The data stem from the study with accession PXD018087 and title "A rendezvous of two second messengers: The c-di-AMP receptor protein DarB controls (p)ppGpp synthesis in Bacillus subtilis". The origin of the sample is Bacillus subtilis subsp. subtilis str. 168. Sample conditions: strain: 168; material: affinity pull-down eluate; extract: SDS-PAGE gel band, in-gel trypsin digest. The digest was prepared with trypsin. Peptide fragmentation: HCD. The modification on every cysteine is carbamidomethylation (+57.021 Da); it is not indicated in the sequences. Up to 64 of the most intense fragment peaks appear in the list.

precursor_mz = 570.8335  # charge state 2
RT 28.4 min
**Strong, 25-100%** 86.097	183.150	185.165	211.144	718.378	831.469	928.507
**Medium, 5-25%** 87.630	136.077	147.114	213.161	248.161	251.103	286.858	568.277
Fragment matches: 86.097 = imm(L/I) | 147.114 = y1+ | 183.150 = IP-CO internal | 185.165 = a2+ | 211.144 = IP internal | 213.161 = b2+ | 248.161 = y2+ | 568.277 = PLGGEN internal | 718.378 = y7+ | 831.469 = y8+ | 928.507 = y9+
Leading candidate: VIPLGGENITK
Reliability: fairly high
PTMs: none | Elemental formula: C51H89N13O16 | Error: -2.3 ppm | Explained intensity: 90% | Bond coverage: 5 of 10 | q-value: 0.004 | Protein's organism: Bacillus subtilis | Measured neutral mass: 1139.652 Da